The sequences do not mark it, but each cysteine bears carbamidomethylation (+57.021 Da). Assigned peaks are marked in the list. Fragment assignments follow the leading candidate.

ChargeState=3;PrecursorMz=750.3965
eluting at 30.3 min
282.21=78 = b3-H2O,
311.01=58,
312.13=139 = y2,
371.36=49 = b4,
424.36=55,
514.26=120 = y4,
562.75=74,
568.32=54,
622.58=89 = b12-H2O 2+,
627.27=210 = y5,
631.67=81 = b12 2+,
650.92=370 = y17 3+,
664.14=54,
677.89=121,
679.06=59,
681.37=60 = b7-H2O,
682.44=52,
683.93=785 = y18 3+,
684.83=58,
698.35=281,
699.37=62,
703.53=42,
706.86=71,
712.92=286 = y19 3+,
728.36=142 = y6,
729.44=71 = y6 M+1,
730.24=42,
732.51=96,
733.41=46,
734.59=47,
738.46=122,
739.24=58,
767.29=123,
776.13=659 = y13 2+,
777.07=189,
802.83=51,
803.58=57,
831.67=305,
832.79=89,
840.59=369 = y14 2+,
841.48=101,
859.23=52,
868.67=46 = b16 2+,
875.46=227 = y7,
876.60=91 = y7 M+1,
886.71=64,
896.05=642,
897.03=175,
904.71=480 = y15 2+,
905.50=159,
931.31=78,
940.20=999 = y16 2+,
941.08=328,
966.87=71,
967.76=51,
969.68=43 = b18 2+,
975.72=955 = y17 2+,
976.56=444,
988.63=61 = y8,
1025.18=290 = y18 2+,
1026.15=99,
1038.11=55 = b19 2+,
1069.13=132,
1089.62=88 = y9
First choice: LSVAAQEPQHVTIFTLSDHR
Estimated confidence: confident, 99%
Monoisotopic mass: 2248.1600 Da

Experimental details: The sample was prepared from Mycobacterium tuberculosis variant bovis BCG. Sample details: strain: BCG; material: membrane vesicles; extract: SDS-PAGE in-gel tryptic digest. enzyme=trypsin. Spectrometer: LTQ Orbitrap Velos Pro. Fragments were measured at unit resolution, so match them within 0.5 m/z.